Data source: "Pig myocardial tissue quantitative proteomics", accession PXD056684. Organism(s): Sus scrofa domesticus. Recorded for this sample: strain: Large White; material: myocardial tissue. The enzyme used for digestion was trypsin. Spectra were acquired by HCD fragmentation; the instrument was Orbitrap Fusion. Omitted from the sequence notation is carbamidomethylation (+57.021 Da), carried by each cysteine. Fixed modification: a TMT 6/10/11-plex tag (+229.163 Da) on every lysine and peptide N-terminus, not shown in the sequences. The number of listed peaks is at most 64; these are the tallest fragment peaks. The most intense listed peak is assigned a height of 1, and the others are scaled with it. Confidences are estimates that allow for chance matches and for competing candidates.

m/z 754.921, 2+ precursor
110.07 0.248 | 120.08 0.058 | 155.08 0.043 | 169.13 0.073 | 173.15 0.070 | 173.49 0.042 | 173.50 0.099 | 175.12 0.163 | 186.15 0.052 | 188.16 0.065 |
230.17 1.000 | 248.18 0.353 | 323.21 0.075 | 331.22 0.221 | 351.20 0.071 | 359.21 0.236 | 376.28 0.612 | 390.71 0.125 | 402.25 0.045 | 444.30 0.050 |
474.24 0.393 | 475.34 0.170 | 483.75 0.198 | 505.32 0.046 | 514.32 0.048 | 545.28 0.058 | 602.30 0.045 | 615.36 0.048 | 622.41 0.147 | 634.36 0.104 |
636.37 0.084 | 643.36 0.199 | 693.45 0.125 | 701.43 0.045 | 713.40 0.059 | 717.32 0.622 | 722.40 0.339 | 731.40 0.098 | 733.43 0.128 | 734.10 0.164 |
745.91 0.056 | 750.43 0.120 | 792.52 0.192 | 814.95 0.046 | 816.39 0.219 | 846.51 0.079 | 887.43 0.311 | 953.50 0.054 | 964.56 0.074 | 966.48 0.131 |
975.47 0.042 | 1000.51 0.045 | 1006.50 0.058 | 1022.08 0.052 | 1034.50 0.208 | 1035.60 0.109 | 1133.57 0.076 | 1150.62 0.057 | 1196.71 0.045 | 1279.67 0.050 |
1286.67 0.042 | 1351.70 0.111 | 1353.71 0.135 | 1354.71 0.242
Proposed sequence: EDAGDVAFVK [0.99]
PTMs: only the fixed ones | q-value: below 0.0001 | Observed mass: 1507.827 Da | Residues the ladder does not order: none
Fragment annotation:
immonium F 120.08
tag ion 230.17
a1 331.22
b1 359.21
y1 376.28
b2 474.24
y2 475.34
b3 545.28
b4 602.30
y3 622.41
y4 693.45
b5 717.32
precursor-H2O^2 745.91
y5 792.52
b6 816.39
b7 887.43
y7 964.56
a8 1006.50
b8 1034.50
y8 1035.60
b9 1133.57
y9 1150.62